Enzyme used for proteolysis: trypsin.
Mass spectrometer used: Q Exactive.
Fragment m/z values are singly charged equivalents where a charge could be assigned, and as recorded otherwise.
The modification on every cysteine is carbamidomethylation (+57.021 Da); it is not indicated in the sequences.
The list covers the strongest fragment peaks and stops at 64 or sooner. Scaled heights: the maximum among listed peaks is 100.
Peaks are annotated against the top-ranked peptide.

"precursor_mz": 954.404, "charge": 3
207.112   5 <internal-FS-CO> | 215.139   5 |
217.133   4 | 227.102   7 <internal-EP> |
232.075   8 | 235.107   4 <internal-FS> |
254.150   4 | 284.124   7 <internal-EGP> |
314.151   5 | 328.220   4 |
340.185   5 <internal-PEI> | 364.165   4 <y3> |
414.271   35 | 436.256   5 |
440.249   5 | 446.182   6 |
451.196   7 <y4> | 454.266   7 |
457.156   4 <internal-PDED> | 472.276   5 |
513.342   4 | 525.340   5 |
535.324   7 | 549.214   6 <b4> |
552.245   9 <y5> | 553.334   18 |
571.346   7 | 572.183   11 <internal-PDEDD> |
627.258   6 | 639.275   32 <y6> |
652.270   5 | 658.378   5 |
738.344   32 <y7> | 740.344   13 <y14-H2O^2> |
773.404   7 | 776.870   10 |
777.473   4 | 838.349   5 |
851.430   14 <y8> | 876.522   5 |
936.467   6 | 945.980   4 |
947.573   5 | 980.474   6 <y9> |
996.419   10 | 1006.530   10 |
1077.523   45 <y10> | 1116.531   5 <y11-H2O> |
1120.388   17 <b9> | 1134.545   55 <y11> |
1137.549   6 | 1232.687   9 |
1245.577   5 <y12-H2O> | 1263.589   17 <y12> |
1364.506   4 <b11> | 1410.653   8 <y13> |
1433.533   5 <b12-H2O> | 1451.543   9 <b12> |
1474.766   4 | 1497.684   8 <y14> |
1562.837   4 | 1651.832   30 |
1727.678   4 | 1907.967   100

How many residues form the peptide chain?
Peptide length = 25 residues.

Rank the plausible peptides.
MKCEPDEDDPFSFEGPEIVSTSGCK 0.99

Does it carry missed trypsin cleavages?
The count is 1, after K2.

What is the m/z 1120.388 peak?
m/z 1120.388 is identified as b9, representing the first 9 residues (MKCEPDEDD), charge 1+.

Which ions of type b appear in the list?
b4, b9, b11 and b12.

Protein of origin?
Nucleosome assembly protein 1-like 1 (NEMVEDRAFT_v1g236778, A7RZK7), residues 253 to 277 (not unique: other genes encoding it, 1).